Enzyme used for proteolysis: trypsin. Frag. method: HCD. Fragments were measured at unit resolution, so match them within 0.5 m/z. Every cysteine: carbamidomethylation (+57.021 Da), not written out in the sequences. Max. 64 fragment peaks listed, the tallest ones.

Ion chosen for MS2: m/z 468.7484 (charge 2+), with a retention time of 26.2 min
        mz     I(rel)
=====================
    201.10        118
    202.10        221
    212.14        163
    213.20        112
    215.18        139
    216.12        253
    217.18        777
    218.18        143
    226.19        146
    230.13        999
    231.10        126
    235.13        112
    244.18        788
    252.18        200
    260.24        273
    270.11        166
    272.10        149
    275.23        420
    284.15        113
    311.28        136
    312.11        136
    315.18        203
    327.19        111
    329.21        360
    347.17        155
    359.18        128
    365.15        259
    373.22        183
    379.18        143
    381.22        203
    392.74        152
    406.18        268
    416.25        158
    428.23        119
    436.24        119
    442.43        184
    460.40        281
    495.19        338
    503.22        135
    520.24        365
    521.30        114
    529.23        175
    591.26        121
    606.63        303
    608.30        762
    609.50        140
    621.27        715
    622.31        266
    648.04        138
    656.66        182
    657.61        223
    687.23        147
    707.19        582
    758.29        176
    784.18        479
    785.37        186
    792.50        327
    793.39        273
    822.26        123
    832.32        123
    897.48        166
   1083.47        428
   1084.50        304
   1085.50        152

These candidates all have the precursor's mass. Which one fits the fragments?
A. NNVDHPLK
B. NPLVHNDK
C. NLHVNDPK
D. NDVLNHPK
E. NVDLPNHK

D, NDVLNHPK.

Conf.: 0.99
Marked peaks: 244.18 (y2), 381.22 (y3), 495.19 (y4), 608.30 (y5), 707.19 (y6), 822.26 (y7), 230.13 (b2), 329.21 (b3), 226.19 (y2-18), 212.14 (b2-18), 312.11 (b3-17), 202.10 (a2)